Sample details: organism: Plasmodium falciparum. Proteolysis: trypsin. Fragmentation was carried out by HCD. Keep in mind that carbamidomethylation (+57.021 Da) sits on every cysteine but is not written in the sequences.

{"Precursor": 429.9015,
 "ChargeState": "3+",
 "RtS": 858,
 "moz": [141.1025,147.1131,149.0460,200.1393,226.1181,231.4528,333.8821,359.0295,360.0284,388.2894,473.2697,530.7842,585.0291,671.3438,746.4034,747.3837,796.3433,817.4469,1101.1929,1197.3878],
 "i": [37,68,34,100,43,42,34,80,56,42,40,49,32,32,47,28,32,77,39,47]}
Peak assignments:
| m/z | ion |
|---|---|
| 147.1131 | y1 |
| 388.2894 | y3 |
| 746.4034 | y6 |
| 817.4469 | y7 |
| 473.2697 | y8 2+ |
| 530.7842 | y9 2+ |
| 671.3438 | b6 |
| 200.1393 | a2 |
Putative peptide: NIDKAENDLKK 99%
Intensity explained: 48%; Backbone bonds with an ion: 7 of 10; Precursor neutral mass: 1286.683 Da; Order taken from the database: N1-I2, N7-D8, L9-K10